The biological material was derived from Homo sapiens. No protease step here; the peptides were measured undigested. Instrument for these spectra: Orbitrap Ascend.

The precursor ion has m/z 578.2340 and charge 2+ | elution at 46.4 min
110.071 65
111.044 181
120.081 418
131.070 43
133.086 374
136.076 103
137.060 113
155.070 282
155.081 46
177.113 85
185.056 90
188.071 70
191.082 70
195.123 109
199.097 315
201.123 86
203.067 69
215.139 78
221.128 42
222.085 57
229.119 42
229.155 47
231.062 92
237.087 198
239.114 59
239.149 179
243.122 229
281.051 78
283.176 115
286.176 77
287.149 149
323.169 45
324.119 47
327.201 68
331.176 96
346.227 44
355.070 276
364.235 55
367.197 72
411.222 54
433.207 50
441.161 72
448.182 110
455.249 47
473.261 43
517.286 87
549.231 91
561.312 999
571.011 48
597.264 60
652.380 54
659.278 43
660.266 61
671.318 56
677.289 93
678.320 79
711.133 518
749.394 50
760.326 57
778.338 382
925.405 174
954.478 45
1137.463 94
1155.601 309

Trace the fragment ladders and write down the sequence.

The precursor ion at m/z 578.2340 carries charge 2+, so its neutral mass is 1154.453 Da.

Series: y; read from: C-terminus; start: water plus a proton (19.018):
y(n) 448.182: +429.164 = an unassigned stretch
y(n) 549.231: +101.049 = T
y(n) 677.289: +128.058 = Q
y(n) 778.338: +101.049 = T
y(n) 925.405: +147.067 = F
Taking the last y ion from MH+ leaves 230.06 = tentatively D + D

Result: <230.06>FTQT<429.164>, incomplete where a mass is shown.

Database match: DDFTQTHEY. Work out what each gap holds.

230.06: DD, 230.054 by calculation
429.164: HEY, 429.165 by calculation
Whole peptide: calculated 1154.452 Da, measured 1154.453.

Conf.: almost certain
Interpreted peaks: imm. H = 110.071, imm. F = 120.081, imm. Y = 136.076, a2 = 203.067, b2 = 231.062, y3 = 448.182, y4 = 549.231, y5-H2O = 659.278, y5-NH3 = 660.266, y5 = 677.289, y6-H2O = 760.326, y6 = 778.338, y7 = 925.405